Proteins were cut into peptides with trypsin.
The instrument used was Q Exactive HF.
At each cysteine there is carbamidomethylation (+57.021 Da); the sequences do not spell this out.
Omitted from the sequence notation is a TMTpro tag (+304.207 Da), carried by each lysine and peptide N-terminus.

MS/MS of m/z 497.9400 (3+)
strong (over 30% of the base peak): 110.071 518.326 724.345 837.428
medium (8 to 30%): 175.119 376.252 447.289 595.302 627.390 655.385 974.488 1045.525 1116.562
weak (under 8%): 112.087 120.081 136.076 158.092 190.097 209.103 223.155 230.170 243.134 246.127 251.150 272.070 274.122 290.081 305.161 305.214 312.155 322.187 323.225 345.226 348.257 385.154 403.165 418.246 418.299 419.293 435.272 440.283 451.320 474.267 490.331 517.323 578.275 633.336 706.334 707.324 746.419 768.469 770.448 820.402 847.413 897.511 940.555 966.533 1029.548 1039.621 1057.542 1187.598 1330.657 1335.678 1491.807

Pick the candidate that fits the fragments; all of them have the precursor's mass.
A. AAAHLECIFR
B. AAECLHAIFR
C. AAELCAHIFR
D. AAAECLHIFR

The peptide is AAAHLECIFR (A).

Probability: 0.99
Peak assignments:
imm H	110.071
imm R-NH3	112.087
imm F	120.081
y(1)-NH3+	158.092
y(1)+	175.119
internal AH	209.103
internal HL-CO	223.155
internal LE	243.134
internal CI-CO	246.127
internal HL	251.150
internal EC-H2O	272.070
internal CI	274.122
internal EC	290.081
y(2)-NH3+	305.161
cleaved tag	305.214
y(2)+	322.187
a(1)+	348.257
b(1)+	376.252
internal LEC-H2O	385.154
internal LEC	403.165
y(3)-NH3+	418.246
a(2)+	419.293
y(3)+	435.272
b(2)+	447.289
a(3)+	490.331
b(3)+	518.326
y(4)-NH3+	578.275
y(4)+	595.302
a(4)+	627.390
b(4)+	655.385
y(5)-H2O+	706.334
y(5)-NH3+	707.324
y(5)+	724.345
b(5)+	768.469
y(6)-NH3+	820.402
y(6)+	837.428
b(6)+	897.511
y(7)+	974.488
a(7)+	1029.548
y(8)+	1045.525
b(7)+	1057.542
y(9)+	1116.562
precursor+	1491.807